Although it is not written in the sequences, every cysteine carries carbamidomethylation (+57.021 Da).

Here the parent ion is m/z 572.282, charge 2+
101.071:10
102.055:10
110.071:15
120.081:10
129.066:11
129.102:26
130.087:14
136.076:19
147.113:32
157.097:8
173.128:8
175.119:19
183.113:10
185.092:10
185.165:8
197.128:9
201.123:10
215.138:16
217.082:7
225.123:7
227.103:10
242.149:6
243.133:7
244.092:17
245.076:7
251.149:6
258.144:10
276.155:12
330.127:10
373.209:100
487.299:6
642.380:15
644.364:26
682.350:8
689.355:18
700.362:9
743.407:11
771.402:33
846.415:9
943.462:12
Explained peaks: 147.113 y1, 276.155 y2, 373.209 y3, 642.380 y6, 129.066 b2, 244.092 b3, 129.102 y1-18, 130.087 y1-17, 258.144 y2-18, 101.071 a2, 102.055 immonium E
Putative peptide: AGDEEGIVPEK
Conf.: confident, 99%
Mods: none
Chemical formula: C48H78N12O20
Calculated mass: 1142.5455 Da
Explained intensity: 44%
Bond coverage: 6 of 10
Protein match: Titin isoform X1 (ttn.2, A0AC58GHF7)
Position in protein: 12984-12994
Organism: Danio rerio
Neutral mass: 1142.549 Da

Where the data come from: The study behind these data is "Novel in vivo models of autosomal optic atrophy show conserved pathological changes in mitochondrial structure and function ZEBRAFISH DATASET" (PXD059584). Sample species: Danio rerio. Conditions of this sample: material: larval heads. The protease here was trypsin. The spectra were recorded on Q Exactive. Where isotope peaks gave a fragment's charge, it was converted to its singly charged m/z.